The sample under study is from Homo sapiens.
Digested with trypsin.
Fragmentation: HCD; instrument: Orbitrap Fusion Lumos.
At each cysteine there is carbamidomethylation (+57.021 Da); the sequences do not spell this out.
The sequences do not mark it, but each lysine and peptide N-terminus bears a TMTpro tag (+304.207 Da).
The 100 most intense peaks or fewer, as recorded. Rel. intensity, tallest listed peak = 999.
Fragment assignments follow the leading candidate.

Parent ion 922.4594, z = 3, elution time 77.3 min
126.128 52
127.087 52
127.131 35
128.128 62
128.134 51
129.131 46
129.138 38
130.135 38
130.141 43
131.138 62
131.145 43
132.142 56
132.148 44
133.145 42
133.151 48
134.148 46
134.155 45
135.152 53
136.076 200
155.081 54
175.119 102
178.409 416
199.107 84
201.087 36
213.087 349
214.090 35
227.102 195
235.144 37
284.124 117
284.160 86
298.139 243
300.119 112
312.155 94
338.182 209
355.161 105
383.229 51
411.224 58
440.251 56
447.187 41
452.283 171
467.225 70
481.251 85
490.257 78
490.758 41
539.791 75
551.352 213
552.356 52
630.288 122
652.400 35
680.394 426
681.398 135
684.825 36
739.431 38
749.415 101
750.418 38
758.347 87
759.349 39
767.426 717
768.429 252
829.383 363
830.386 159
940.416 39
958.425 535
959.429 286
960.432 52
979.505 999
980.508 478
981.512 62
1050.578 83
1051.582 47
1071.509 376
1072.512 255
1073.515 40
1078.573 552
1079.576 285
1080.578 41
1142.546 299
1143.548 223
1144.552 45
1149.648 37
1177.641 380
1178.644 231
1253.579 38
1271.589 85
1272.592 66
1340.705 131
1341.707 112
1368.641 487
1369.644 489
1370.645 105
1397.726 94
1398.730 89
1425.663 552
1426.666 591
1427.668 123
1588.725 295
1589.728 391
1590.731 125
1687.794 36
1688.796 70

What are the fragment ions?
y1 at 175.12; y2 at 338.18; y3 at 467.23; y4 at 630.29; y5 at 758.35; y6 at 829.38; y7 at 958.43; y8 at 1071.51; y9 at 1142.55; y10 at 1271.59; y11 at 1368.64; y11++ at 684.83; y12 at 1425.66; y13 at 1588.73; y14 at 1687.79; b1 at 452.28; b2 at 551.35; b3 at 680.39; b4 at 767.43; b6 at 979.51; b7 at 1078.57; b8 at 1177.64; b9 at 1340.71; b10 at 1397.73; y7-H2O at 940.42; y10-H2O at 1253.58; b4-H2O at 749.42; a3 at 652.40; a4 at 739.43; a7 at 1050.58; a8 at 1149.65; GP-CO internal at 127.09; GP internal at 155.08; PE-CO internal at 199.11; EA internal at 201.09; PD internal at 213.09; PE internal at 227.10; GPE internal at 284.12; PEA internal at 298.14; SPD internal at 300.12; PDV internal at 312.16; GPEA internal at 355.16; PDVV internal at 411.22; YGPE internal at 447.19; imm. Y at 136.08; tag reporter at 126.13; tag reporter at 127.13; tag reporter at 128.13; tag reporter at 128.13; tag reporter at 129.13; tag reporter at 129.14; tag reporter at 130.14; tag reporter at 130.14; tag reporter at 131.14; tag reporter at 131.15; tag reporter at 132.14; tag reporter at 132.15; tag reporter at 133.15; tag reporter at 133.15; tag reporter at 134.15; tag reporter at 134.16; tag reporter at 135.15; PD internal iso1 at 214.09; b2 iso1 at 552.36; b3 iso1 at 681.40; b4-H2O iso1 at 750.42; y5 iso1 at 759.35; b4 iso1 at 768.43; y6 iso1 at 830.39; y7 iso1 at 959.43; y7 iso2 at 960.43; b6 iso1 at 980.51; b6 iso2 at 981.51; a7 iso1 at 1051.58; y8 iso1 at 1072.51; y8 iso2 at 1073.52; b7 iso1 at 1079.58; b7 iso2 at 1080.58; y9 iso1 at 1143.55; y9 iso2 at 1144.55; b8 iso1 at 1178.64; y10 iso1 at 1272.59; b9 iso1 at 1341.71; y11 iso1 at 1369.64; y11 iso2 at 1370.65; b10 iso1 at 1398.73; y12 iso1 at 1426.67; y12 iso2 at 1427.67; y13 iso1 at 1589.73; y13 iso2 at 1590.73; y14 iso1 at 1688.80

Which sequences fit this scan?
FVESPDVVYGPEAIEAQYEYR
Match confidence: 99%

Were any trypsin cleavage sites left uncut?
Zero missed sites.

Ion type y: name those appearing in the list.
y1, y2, y3, y4, y5, y6, y7, y8, y9, y10, y11, y12, y13 and y14.